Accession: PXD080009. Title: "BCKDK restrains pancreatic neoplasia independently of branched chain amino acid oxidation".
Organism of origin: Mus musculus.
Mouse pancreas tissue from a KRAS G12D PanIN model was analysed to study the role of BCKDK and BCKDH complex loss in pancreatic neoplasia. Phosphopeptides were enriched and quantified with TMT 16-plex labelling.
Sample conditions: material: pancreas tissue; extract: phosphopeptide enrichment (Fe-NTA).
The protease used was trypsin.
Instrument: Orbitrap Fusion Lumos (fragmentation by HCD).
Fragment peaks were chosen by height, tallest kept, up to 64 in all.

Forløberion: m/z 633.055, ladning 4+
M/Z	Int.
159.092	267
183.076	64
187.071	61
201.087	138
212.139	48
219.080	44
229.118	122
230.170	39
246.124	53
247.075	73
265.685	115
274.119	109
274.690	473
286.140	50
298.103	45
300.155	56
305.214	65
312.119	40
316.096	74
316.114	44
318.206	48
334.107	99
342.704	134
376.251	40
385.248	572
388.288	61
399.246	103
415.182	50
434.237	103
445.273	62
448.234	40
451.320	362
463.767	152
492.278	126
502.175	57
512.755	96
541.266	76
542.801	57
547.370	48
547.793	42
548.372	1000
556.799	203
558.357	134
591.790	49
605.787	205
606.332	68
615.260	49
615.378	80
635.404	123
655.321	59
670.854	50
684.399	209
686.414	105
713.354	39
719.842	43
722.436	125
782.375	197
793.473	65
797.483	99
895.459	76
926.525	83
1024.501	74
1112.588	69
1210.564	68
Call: [+304.2071]-AS[+79.9663]LGS[+79.9663]LEGEVEAEASSPK[+304.2071] [99%]
Formula: C89[13C]14H173N21[15N]4O43P2; Share of listed intensity explained: 43%; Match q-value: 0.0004; Protein match: AHNAK nucleoprotein (Ahnak, E9Q616); Species: Mus musculus; Observed mass: 2528.191 Da
Fragment assignments:
- y1, 451.320
- y2, 548.372
- y2++, 274.690
- y3, 635.404
- y3++, 318.206
- y4, 722.436
- y5, 793.473
- b1, 376.251
- b4, 713.354
- b2-H3PO4, 445.273
- b3-H3PO4, 558.357
- b4-H3PO4, 615.378
- b5-H3PO4, 782.375
- b6-H3PO4, 895.459
- b7-H3PO4, 1024.501
- b9-H3PO4, 1210.564
- internal-GEV, 286.140
- internal-EGE-H2O, 298.103
- internal-LEG, 300.155
- internal-EGE, 316.114
- internal-EGEV, 415.182
- tag ion, 305.214